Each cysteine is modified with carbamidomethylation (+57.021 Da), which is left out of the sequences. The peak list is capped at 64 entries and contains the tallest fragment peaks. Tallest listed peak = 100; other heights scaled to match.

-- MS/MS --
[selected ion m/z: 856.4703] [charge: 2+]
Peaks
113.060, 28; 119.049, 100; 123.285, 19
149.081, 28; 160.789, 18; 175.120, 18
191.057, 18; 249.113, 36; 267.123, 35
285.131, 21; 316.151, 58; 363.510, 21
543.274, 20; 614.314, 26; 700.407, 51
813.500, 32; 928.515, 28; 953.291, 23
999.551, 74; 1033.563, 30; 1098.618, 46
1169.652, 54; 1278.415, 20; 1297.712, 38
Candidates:
  TDVVQAVADIGAAAAALR, 0.99
Calculated monoisotopic mass: 1710.9264 Da; Cleavages seen: 8 of 17; Source protein: Alpha/beta hydrolase family protein (C7S16_3820, A0AAW9CU99); Location: 89-106; Observed mass: 1710.926 Da; Residues the ladder does not order: T1-V3, D9-I10, G11-L17
Marked peaks:
999.551 y11
316.151 b3
1169.652 y13
700.407 y8
1098.618 y12
1297.712 y14
928.515 y10
614.314 b6
543.274 b5
175.120 y1

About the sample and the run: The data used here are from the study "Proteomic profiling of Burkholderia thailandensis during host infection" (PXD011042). Species in the dataset: Homo sapiens and Burkholderia thailandensis. Recorded for this sample: extract: total lysate (input); fraction: gel band 9. Enzymatic digestion was performed using trypsin. Instrument: Q Exactive.